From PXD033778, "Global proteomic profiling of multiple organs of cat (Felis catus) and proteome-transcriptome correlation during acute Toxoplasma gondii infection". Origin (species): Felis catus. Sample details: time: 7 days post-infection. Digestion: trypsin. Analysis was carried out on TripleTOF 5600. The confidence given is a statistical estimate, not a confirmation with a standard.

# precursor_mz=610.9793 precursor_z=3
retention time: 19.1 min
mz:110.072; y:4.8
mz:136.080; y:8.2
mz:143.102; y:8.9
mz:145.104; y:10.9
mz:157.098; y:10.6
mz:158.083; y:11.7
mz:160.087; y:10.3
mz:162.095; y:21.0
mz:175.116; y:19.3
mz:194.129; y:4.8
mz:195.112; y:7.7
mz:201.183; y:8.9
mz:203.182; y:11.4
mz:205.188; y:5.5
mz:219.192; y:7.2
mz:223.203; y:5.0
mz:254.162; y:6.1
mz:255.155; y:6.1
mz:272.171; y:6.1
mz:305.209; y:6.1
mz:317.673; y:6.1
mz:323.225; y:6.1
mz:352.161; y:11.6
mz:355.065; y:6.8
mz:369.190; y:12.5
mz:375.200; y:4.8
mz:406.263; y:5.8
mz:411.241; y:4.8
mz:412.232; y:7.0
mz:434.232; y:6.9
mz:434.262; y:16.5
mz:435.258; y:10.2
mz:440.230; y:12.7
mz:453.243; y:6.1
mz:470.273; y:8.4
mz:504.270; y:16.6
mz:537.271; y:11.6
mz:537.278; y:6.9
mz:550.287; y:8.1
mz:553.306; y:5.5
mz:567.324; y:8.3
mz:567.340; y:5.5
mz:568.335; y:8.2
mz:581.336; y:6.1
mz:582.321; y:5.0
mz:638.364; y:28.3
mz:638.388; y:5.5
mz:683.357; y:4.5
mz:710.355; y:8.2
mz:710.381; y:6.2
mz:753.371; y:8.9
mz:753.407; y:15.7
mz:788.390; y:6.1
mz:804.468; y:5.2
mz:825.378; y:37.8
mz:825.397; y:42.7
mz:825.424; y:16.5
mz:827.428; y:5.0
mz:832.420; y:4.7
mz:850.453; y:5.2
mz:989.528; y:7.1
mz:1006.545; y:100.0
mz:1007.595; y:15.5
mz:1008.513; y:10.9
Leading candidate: [iTRAQ8plex]-EFEDPRDAPPPTR (confidence 99%)
Modified residues: an iTRAQ 8-plex tag on the N-terminus
Molecular formula: C73[13C]7H123N22[15N]O26
Theoretical neutral mass: 1829.9215 Da
Matched intensity: 37%
Organism: Felis catus
Observed mass: 1829.916 Da
Peak annotations:
  1006.545 y9
  825.397 b4
  638.364 y6
  175.116 y1
  434.262 b1
  369.190 int. DPR
  470.273 y4
  567.324 y5
  710.355 b3
  989.528 y9-NH3
  537.278 int. PRDAP
  453.243 y4-NH3
  406.263 a1